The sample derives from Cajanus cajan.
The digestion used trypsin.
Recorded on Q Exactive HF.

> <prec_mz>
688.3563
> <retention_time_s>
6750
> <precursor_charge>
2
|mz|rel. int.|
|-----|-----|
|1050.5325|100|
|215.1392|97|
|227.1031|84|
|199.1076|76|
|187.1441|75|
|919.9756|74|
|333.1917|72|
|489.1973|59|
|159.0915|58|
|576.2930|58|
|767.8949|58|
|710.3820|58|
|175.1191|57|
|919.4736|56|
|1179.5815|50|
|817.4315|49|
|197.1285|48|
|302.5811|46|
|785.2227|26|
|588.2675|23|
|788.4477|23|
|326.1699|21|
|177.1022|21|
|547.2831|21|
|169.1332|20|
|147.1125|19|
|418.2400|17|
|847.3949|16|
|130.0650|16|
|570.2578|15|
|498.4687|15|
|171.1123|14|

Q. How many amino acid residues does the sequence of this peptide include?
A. 11 amino acid residues.

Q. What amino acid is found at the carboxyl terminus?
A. K, lysine.

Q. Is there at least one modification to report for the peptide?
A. No.

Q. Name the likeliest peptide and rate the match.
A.
* VPEFDVLGWWK (very strong)

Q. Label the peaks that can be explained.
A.
ion	m/z
y1+ +K	147.1125
y2+ +W	333.1917
y4+ +GW	576.2930
y6+ +VL	788.4477
y8+ +FD	1050.5325
y9+ +E	1179.5815
b2+ +VP	197.1285
b3+ +E	326.1699
b5+ +FD	588.2675
b5-H2O+	570.2578
a2+	169.1332
int PEFD	489.1973
imm(W)	159.0915

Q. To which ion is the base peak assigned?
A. mz=1050.5325; ion=y8+; description=the last 8 residues (FDVLGWWK), charge 1+

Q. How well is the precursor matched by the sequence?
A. Theory gives m/z 688.3559; the error is then +0.6 ppm.